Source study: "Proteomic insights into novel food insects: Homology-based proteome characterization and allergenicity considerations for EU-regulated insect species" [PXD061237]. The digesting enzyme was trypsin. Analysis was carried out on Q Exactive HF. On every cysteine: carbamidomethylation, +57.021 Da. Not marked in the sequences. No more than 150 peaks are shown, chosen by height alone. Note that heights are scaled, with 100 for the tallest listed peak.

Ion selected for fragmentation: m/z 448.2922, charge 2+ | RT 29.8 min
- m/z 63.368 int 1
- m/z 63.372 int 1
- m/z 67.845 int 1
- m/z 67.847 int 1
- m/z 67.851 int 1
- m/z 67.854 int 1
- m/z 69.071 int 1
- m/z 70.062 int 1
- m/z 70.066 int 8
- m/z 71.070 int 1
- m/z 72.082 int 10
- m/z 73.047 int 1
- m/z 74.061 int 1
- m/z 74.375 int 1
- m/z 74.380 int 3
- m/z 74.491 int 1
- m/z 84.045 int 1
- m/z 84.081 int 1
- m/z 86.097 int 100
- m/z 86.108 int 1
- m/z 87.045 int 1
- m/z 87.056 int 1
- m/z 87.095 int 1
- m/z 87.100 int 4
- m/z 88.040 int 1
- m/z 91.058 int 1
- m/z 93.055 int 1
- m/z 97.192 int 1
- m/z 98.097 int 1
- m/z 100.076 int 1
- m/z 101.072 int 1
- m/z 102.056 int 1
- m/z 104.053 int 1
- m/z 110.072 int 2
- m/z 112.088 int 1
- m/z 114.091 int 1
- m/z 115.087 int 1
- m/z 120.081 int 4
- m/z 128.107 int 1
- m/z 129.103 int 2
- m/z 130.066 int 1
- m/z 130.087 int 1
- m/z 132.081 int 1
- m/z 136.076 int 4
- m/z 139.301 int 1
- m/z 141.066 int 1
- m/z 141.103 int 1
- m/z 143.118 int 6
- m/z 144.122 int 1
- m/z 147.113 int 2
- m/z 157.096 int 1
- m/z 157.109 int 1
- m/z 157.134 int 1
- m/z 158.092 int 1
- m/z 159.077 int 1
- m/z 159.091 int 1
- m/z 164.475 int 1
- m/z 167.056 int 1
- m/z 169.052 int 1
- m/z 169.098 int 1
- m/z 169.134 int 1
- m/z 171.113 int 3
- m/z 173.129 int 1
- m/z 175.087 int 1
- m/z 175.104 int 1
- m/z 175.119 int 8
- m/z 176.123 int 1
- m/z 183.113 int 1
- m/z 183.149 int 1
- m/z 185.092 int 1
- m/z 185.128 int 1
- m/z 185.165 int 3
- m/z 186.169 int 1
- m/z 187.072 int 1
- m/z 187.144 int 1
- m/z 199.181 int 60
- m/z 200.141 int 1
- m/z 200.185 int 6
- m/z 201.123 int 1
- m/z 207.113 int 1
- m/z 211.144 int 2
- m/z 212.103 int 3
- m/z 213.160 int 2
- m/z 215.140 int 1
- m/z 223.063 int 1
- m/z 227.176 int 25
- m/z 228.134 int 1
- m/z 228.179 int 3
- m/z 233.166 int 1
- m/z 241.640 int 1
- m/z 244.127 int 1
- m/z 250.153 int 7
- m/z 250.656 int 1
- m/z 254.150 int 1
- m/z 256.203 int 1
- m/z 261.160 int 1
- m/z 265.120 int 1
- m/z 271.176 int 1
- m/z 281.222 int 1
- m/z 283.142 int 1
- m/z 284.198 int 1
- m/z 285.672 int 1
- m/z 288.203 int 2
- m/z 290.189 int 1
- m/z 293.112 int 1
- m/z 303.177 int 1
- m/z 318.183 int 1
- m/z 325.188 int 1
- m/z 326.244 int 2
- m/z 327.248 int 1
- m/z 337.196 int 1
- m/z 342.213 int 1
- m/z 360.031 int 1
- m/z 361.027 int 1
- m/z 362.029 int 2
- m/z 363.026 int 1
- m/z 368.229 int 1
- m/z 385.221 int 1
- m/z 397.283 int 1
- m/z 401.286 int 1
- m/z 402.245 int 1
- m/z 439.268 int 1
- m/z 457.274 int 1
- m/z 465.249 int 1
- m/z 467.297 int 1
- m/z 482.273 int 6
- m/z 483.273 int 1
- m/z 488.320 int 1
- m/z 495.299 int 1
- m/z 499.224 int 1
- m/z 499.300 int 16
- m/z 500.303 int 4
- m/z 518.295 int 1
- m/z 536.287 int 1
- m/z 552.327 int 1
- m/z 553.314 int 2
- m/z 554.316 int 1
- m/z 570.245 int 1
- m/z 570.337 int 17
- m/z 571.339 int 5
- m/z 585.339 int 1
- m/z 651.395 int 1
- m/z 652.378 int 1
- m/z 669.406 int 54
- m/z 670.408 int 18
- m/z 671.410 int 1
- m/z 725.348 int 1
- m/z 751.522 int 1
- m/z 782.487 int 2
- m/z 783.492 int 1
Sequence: LIVAPNLR
Conf.: 0.99
Runners-up: none found
Mods: none
Calculated monoisotopic mass: 894.5651 Da
Intensity explained: 84%
Backbone bonds with an ion: 7 of 7
Protein: Vitellogenin B (A0A4Y5R7W2)
Protein positions: 995-1002
Specificity: one end was not made by the enzyme
Stretches of unproven order: none
Annotation: 175.119 y1, 288.203 y2, 402.245 y3, 499.300 y4, 250.153 y4^2+, 570.337 y5, 285.672 y5^2+, 669.406 y6, 782.487 y7, 227.176 b2, 326.244 b3, 397.283 b4, 157.109 y1-H2O, 158.092 y1-NH3, 271.176 y2-NH3, 385.221 y3-NH3, 482.273 y4-NH3, 241.640 y4-NH3^2+, 553.314 y5-NH3, 652.378 y6-NH3, 199.181 a2, 141.103 int AP-CO, 143.118 int VA-CO, 169.098 int AP, 171.113 int VA, 185.165 int IV-CO, 200.141 int NL-CO, 212.103 int PN, 213.160 int IV, 228.134 int NL, 283.142 int APN, 284.198 int IVA, 325.188 int PNL, 70.066 immonium P, 72.082 immonium V, 86.097 immonium L/I, 87.056 immonium N, 112.088 immonium R-NH3, 71.070 immonium P 13C, 144.122 int VA-CO 13C, 176.123 y1 13C, 186.169 int IV-CO 13C, 200.185 a2 13C, 228.179 b2 13C, 250.656 y4^2+ 13C, 327.248 b3 13C, 483.273 y4-NH3 13C, 500.303 y4 13C, 554.316 y5-NH3 13C, 571.339 y5 13C, 670.408 y6 13C, 671.410 y6 13C2, 783.492 y7 13C